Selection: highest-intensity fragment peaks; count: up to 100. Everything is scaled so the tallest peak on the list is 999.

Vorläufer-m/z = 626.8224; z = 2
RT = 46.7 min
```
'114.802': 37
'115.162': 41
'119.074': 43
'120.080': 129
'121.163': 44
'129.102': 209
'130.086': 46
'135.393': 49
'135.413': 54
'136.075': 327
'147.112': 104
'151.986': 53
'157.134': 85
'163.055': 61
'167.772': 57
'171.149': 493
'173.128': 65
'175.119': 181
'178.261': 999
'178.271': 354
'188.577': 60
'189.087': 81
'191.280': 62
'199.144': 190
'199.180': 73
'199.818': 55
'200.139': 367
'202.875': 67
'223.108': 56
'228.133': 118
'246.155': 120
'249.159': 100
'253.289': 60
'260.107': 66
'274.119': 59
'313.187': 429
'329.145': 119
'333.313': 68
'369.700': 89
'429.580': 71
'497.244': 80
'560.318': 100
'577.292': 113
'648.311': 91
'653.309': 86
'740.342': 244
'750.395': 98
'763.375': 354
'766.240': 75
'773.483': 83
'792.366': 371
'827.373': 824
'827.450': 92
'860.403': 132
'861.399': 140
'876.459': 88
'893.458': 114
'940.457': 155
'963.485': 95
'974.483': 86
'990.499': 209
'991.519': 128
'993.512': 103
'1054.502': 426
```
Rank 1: VVNISSMM[Oxidation]SLR (0.55) or VVNISSM[Oxidation]MSLR (0.45)
Observed mass: 1251.630 Da
Labelled peaks (best match): 171.149 -> a2+; 175.119 -> y1+; 199.144 -> b2+; 313.187 -> b3+; 577.292 -> y10++; 653.309 -> y5+; 740.342 -> y6+; 763.375 -> y7-CH4SO+; 827.373 -> y7+; 860.403 -> b8-H2O+; 861.399 -> b8-H2O+ M+1; 876.459 -> y8-CH4SO+; 940.457 -> y8+; 990.499 -> y9-CH4SO+; 1054.502 -> y9+

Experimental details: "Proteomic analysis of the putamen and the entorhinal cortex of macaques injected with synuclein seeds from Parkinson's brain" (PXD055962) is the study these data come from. Recorded for this sample: organism: Papio (baboon). The enzyme used for digestion was trypsin. Acquisition details: instrument Orbitrap Fusion Lumos, fragmentation HCD.